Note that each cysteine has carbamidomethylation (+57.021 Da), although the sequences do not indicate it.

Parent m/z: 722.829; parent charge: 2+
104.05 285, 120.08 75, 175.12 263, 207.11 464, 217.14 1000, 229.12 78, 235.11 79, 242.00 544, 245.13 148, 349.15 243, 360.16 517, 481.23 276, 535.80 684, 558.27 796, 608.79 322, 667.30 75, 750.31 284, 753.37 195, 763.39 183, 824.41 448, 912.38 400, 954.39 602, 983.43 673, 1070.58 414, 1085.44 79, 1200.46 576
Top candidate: SFNLANMSFEER
Estimated probability: 0.99
Chemical formula: C62H93N17O21S
Matched intensity: 26%
Cleavages seen: 6 of 11
Protein: Uncharacterized protein (PP_2190, Q88KU9)
Residues: 2-13
Protein's organism: Pseudomonas putida
Peak labels: {"983.43": "y8", "207.11": "a2", "912.38": "y7", "104.05": "M immonium", "175.12": "y1", "349.15": "b3", "235.11": "b2", "120.08": "F immonium", "667.30": "y5"}
Probable second peptide in the scan: MLDMGFAEDMER [z=2] - b2 245.13, b3 360.16, y6 750.31, y8 954.39, y9 1085.44, y10 1200.46

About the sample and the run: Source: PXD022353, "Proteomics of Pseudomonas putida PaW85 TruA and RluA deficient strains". The sample was taken from Pseudomonas putida KT2440. Conditions of this sample: strain: PaW85 (KT2440 isogenic); material: whole cells; genotype: rluA deletion; medium: M9 glucose + casamino acids; time: mid-log phase. Enzyme used for proteolysis: trypsin. Instrument = LTQ Orbitrap XL.